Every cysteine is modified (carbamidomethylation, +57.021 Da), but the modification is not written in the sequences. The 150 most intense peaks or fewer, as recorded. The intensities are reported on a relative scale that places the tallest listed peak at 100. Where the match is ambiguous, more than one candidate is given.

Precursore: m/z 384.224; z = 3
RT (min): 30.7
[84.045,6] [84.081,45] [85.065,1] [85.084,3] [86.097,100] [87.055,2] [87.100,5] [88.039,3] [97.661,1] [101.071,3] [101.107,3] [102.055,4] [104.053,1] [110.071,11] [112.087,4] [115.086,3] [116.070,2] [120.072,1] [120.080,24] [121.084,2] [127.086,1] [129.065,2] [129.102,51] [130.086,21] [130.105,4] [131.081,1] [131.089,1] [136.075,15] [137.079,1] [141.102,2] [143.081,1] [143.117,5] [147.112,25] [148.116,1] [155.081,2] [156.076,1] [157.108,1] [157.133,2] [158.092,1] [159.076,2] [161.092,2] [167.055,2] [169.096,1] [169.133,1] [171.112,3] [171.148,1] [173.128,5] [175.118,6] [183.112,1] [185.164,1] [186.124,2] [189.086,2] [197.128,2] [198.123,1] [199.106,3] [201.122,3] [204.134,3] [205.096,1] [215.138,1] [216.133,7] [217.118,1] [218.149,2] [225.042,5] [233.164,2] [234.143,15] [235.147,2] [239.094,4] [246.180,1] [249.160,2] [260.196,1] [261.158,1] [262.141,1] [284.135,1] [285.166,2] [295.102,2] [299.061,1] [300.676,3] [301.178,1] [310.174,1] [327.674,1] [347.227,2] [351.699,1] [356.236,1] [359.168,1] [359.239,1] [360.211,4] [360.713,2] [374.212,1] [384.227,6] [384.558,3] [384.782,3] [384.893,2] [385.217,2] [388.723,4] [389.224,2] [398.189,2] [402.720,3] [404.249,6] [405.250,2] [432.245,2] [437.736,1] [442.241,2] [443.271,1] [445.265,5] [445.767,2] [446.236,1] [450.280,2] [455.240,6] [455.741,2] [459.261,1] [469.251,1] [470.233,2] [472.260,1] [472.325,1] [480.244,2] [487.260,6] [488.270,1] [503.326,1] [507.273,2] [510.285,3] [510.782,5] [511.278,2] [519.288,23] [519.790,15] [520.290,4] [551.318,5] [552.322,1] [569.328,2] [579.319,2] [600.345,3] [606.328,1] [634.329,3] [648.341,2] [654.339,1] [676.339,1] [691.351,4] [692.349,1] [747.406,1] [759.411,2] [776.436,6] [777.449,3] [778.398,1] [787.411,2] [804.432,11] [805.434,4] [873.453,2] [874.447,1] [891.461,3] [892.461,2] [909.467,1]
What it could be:
1) IKRSDFGLSK | 0.99
Elemental formula: C51H87N15O15
Intensity explained: 68%
Neutral mass: 1149.650 Da
Residues whose order the peaks leave open: R3-D5
Interpreted peaks: Imm-K-NH3 at 84.081; Imm-K-NH3 13C at 85.084; Imm-L/I at 86.097; Imm-L/I 13C at 87.100; Imm-D at 88.039; Imm-K at 101.107; Imm-R-NH3 at 112.087; Imm-F at 120.080; Imm-F 13C at 121.084; y1-H2O at 129.102; y1-NH3 at 130.086; y1-H2O 13C at 130.105; y1-NH3 13C at 131.089; int(GL-CO) at 143.117; y1 at 147.112; y1 13C at 148.116; int(GL) at 171.112; int(LS-CO) at 173.128; int(LS-H2O) at 183.112; int(LS) at 201.122; int(FG) at 205.096; y2-H2O at 216.133; y2-NH3 at 217.118; y2 at 234.143; y2 13C at 235.147; b5++ at 300.676; b5++ 13C at 301.178; y3 at 347.227; int(RSD) at 359.168; b6++ at 374.212; b7++ at 402.720; y4 at 404.249; y4 13C at 405.250; y8-H2O++ at 446.236; y8++ at 455.240; y8++ 13C at 455.741; b8++ at 459.261; int(KRSD) at 487.260; y9-H2O++ at 510.285; y9++ at 519.288; y9++ 13C at 519.790; y9++ 13C2 at 520.290; y5 at 551.318; y5 13C at 552.322; b5 at 600.345; b6 at 747.406; a7 at 776.436; b7-NH3 at 787.411; b7 at 804.432; b7 13C at 805.434; y8-H2O at 891.461; y8-H2O 13C at 892.461; y8 at 909.467

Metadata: Digest: trypsin. Fragment spectra were generated by HCD and measured on Q Exactive Plus.